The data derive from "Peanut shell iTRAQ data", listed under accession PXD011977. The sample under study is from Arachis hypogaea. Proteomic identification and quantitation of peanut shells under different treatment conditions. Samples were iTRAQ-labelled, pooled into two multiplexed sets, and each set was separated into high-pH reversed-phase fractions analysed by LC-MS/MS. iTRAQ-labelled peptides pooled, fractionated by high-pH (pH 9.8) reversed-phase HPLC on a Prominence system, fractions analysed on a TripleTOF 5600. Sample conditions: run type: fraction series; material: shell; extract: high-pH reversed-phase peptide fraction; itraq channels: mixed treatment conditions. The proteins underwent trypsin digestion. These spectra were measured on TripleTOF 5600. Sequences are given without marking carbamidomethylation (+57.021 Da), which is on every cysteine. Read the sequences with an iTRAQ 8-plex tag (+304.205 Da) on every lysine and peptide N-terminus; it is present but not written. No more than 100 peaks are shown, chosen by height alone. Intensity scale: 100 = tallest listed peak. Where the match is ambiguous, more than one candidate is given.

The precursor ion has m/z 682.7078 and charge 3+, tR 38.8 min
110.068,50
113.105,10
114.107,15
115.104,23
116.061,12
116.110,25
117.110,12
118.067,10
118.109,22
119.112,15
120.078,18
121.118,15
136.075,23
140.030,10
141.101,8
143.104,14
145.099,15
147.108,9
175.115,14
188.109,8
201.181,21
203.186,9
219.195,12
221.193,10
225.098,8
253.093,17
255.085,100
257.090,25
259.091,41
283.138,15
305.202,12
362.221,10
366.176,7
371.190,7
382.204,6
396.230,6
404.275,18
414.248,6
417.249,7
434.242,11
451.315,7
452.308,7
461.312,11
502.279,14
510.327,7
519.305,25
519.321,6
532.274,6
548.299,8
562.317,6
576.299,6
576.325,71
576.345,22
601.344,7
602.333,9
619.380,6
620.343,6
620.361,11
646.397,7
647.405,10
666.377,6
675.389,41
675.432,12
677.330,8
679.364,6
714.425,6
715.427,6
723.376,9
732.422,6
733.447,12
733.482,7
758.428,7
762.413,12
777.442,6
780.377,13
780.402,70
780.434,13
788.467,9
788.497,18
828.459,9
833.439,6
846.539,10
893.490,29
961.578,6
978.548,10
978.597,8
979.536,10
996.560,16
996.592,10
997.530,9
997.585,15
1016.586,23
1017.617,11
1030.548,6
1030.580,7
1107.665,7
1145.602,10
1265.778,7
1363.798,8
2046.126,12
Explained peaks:
ion	m/z
y6	723.376
y7 +G	780.402
y8 +I	893.490
y9 +H	1030.548
b3 +GVD	576.325
b4 +V	675.389
b5 +I	788.497
b7 +LD	1016.586
a4	647.405
precursor	2046.126
int. LDH	366.176
imm. H	110.068
imm. Y	136.075
tag reporter	113.105
tag reporter	114.107
tag reporter	115.104
tag reporter	116.110
tag reporter	117.110
tag reporter	118.109
tag reporter	119.112
tag reporter	121.118
Candidates:
* GVDVILDHIGGSYLQR (90%)
Formula: C84[13C]7H148N25[15N]O27
Precursor mass error: -9.6 ppm
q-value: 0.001
Measured neutral mass: 2045.102 Da
Order taken from the database: G1-D3, L6-D7, G11-R16